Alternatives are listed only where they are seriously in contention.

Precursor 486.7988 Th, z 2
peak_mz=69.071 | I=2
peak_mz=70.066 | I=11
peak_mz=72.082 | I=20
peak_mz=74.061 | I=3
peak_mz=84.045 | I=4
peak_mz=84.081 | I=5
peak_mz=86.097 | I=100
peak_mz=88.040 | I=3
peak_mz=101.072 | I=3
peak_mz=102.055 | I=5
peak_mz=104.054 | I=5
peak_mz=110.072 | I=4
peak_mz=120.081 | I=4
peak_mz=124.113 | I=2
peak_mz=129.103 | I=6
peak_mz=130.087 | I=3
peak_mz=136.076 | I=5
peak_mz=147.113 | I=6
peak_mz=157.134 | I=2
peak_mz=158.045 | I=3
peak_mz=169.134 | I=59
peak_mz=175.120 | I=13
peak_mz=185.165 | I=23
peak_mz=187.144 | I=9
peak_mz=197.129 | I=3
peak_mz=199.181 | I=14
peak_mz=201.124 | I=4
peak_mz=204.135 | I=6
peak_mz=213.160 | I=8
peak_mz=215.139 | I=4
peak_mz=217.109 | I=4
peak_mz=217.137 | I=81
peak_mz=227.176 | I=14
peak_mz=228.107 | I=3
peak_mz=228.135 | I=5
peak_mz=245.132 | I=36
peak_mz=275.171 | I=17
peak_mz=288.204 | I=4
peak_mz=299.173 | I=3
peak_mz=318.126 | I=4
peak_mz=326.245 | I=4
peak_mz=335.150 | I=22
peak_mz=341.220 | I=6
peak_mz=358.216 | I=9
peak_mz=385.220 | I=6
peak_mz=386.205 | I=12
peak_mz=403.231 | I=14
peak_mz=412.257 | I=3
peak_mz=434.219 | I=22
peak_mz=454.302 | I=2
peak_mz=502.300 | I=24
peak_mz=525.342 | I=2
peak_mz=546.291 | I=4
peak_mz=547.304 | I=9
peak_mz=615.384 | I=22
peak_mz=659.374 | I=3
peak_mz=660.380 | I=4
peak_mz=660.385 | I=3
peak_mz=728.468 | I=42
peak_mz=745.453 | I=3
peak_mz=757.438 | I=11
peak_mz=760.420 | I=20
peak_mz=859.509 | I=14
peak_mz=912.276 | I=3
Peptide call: IMLLVQAGK
How sure: 99%
Modified residues: none
Bonds covered: 8 of 8
Protein's organism: Sordaria macrospora
Measured neutral mass: 971.583 Da
Order not fixed by the main ion series: none
Peak labels: 72.08 (immonium V), 84.05 (immonium Q-NH3), 84.08 (immonium K-NH3), 86.10 (immonium L/I), 101.07 (immonium Q), 104.05 (immonium M), 129.10 (y1-H2O), 130.09 (y1-NH3), 147.11 (y1), 185.17 (internal-LV-CO), 199.18 (internal-LL-CO), 204.14 (y2), 213.16 (internal-LV), 217.14 (a2), 227.18 (internal-LL), 228.14 (internal-VQ), 245.13 (b2), 275.17 (y3), 299.17 (internal-VQA), 326.25 (internal-LLV), 341.22 (internal-LVQ), 358.22 (b3), 385.22 (y4-H2O), 386.21 (y4-NH3), 403.23 (y4), 412.26 (internal-LVQA), 454.30 (internal-LLVQ), 502.30 (y5), 615.38 (y6), 728.47 (y7), 859.51 (y8)

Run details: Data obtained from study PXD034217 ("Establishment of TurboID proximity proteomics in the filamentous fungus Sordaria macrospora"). The sample analysed here came from Sordaria macrospora. Experimental condition: material: mycelium; medium: Sordaria Westergaard's medium with 50 nM biotin and 40 mg/L arginine; time: 4 days growth; treatment: biotin boost 10 µM, 30 min; extract: biotin affinity purification (Strep-Tactin). Digestion was done with trypsin. What were the spectra measured on? Q Exactive HF. Fragments with a clear isotope pattern were recalculated as singly charged ions.